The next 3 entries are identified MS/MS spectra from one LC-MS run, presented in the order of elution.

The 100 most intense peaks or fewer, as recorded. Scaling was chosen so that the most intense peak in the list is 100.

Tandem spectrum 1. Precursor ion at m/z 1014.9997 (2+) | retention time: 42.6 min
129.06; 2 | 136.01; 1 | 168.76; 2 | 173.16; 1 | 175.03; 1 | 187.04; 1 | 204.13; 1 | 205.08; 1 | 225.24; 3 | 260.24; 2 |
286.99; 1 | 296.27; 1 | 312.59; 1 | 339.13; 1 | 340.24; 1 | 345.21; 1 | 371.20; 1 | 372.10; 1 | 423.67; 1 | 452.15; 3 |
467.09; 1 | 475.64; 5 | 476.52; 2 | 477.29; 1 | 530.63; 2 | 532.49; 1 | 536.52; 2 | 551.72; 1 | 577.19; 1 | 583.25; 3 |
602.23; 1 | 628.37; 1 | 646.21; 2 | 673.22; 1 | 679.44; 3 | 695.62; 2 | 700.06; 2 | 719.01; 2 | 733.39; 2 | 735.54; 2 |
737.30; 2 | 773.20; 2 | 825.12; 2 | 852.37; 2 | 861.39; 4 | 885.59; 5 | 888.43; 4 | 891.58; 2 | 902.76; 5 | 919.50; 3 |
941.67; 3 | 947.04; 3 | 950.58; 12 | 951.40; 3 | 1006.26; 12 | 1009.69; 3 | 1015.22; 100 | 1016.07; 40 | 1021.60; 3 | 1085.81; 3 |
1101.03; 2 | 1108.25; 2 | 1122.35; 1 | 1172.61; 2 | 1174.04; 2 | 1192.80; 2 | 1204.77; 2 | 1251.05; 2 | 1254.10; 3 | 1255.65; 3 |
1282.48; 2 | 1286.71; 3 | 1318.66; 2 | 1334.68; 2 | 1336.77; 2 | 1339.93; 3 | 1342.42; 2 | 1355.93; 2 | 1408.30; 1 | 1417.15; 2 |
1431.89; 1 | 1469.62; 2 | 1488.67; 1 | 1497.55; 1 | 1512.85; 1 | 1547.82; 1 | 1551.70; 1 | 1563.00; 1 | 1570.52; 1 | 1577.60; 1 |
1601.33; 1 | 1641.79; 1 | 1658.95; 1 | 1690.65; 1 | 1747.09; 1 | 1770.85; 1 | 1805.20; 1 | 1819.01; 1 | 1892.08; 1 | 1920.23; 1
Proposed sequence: HSNLMLEDLDKSQEEIK, 99%
Matched intensity: 16% | From protein: Protein 4.1 (Epb41, P48193) | Residues: 657-673 | Precursor neutral mass: 2027.985 Da
Fragment assignments: 129.06 y1-H2O; 225.24 b2; 260.24 y2; 339.13 b3; 371.20 y3-H2O; 372.10 y3-NH3; 452.15 b4; 583.25 b5; 646.21 y5; 679.44 b6-NH3; 733.39 y6; 825.12 b7; 861.39 y7; 885.59 b15 2+; 902.76 y15 2+; 1006.26 p-H2O 2+; 1204.77 y10; 1577.60 y13; 1690.65 y14; 1892.08 y16

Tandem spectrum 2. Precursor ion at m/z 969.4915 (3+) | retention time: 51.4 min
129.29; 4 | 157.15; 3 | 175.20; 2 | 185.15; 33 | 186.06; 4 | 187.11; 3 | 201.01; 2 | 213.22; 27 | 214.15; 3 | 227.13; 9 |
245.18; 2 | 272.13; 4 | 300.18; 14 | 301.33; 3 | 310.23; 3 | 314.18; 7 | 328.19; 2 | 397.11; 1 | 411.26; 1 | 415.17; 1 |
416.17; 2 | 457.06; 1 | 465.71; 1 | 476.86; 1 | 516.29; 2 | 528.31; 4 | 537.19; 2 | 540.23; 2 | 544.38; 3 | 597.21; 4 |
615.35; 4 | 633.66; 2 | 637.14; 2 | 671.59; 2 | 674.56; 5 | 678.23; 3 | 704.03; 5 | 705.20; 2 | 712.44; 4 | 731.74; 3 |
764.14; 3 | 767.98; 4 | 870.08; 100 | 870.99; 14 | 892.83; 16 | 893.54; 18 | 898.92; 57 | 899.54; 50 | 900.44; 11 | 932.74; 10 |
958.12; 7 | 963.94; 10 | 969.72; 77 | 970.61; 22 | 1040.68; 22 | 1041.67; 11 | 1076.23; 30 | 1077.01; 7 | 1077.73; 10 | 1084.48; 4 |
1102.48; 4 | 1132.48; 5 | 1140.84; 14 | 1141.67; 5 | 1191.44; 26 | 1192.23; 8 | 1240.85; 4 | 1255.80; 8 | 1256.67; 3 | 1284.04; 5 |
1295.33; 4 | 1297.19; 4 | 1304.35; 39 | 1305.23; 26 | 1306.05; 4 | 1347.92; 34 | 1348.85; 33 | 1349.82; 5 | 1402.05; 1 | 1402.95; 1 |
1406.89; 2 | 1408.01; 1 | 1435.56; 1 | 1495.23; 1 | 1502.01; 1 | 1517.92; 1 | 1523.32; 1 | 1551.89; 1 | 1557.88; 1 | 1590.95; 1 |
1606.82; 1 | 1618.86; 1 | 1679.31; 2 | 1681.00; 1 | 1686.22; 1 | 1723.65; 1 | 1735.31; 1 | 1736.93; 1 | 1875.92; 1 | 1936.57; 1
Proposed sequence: LVSPETEASEESLQFSLEKPTTAERK, 90%
Matched intensity: 50% | Precursor neutral mass: 2905.453 Da
Fragment assignments: 185.15 a2; 213.22 b2; 272.13 a3; 300.18 b3; 704.03 y12 2+; 767.98 y13 2+; 870.08 y23 3+; 892.83 y24-H2O 3+; 898.92 y24 3+; 932.74 y16 2+; 963.94 p-H2O 3+; 1040.68 y18 2+; 1076.23 y19 2+; 1140.84 y20 2+; 1191.44 y21 2+; 1255.80 y22 2+; 1295.33 y23-H2O 2+; 1304.35 y23 2+; 1347.92 y24 2+

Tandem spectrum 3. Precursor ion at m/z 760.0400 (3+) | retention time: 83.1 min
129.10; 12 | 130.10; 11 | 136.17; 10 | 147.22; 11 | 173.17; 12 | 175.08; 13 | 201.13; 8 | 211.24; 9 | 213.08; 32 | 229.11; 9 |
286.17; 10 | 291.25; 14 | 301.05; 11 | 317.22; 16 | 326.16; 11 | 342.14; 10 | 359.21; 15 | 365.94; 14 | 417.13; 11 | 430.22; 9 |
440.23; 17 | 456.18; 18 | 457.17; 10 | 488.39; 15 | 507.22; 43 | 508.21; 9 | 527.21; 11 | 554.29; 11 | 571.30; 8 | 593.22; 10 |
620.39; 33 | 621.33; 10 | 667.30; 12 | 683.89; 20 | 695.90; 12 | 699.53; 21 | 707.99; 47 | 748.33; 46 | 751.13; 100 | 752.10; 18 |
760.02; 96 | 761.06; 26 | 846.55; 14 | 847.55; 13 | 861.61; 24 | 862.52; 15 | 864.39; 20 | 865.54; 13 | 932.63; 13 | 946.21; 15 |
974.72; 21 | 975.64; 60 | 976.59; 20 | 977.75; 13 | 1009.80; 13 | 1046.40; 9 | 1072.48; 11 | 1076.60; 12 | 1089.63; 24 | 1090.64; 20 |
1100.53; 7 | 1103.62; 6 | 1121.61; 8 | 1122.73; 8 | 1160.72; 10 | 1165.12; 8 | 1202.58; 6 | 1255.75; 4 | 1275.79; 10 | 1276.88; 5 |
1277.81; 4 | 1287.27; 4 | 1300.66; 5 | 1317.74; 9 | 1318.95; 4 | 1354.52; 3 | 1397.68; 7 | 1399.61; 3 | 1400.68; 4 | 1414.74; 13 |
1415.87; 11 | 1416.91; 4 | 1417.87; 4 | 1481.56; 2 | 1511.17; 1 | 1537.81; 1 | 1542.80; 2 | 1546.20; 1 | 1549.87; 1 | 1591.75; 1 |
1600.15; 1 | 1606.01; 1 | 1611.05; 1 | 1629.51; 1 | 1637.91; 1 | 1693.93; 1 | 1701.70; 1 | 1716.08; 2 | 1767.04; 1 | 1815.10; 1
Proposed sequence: MANFEASLPDINNLQISEGSK, 99%
Matched intensity: 51% | From protein: Protein furry homolog (Fry, E9Q8I9) | Residues: 2580-2600 | Precursor neutral mass: 2277.098 Da
Fragment assignments: 129.10 y1-H2O; 147.22 y1; 175.08 a2; 291.25 y3; 317.22 b3; 488.39 y9 2+; 507.22 y5; 508.21 y5 13C; 593.22 b5; 620.39 y6; 621.33 y6 13C; 707.99 y13 2+; 748.33 y7; 751.13 b7; 752.10 b7 13C; 846.55 b8-H2O; 861.61 y8; 862.52 y8 13C; 864.39 b8; 865.54 b8 13C; 975.64 y9; 976.59 y9 13C; 1076.60 b10; 1089.63 y10; 1090.64 y10 13C; 1202.58 y11; 1300.66 y12-NH3; 1317.74 y12; 1397.68 y13-NH3; 1399.61 b13-H2O; 1400.68 b13-NH3; 1414.74 y13; 1415.87 y13 13C; 1815.10 y17

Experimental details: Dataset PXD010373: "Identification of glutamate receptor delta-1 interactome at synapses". Material from Mus musculus was analysed. The sample: strain: Swiss; material: brain synaptic membrane fraction; time: postnatal day 15; extract: immunoprecipitation, on-bead tryptic digest. Protein digestion was performed with trypsin. Which instrument and fragmentation? Orbitrap Fusion Lumos and HCD. Fragment masses are of low resolution, good to about 0.5 m/z.